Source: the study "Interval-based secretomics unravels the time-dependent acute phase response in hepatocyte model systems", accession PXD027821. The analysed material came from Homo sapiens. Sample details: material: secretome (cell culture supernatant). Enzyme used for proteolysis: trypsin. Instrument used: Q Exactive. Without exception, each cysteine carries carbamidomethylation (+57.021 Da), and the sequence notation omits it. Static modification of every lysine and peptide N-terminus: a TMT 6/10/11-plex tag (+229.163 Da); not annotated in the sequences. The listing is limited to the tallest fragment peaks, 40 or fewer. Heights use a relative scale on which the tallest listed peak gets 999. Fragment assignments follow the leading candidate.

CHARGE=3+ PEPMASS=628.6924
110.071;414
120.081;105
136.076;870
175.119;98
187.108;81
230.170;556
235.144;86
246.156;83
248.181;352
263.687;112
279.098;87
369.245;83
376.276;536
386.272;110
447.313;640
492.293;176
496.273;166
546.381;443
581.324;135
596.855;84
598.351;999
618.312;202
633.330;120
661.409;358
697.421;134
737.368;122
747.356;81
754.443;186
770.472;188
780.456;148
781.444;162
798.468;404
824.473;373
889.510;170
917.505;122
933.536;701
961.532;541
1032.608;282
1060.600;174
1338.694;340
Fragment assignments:
376.276	y1
447.313	y2
546.381	y3
661.409	y4
824.473	y5
386.272	b1
598.351	b3
697.421	b4
798.468	b5
961.532	b6
1060.600	b7
1338.694	b9
581.324	b3-NH3
780.456	b5-H2O
781.444	b5-NH3
770.472	a5
933.536	a6
1032.608	a7
279.098	internal-YD
136.076	imm(Y)
230.170	whole tag
Proposed peptide: RPDVTYVYDVAK (confidence 99%)
Mods: only the fixed ones
Chemical formula: C81[13C]8H140N18[15N]2O24
Precursor mass error: -0.3 ppm
Share of listed intensity explained: 74%
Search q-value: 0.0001
Source protein: Serine/threonine-protein kinase Nek7 (NEK7, Q8TDX7)
Neutral mass: 1883.055 Da
Order not fixed by the main ion series: P2-D3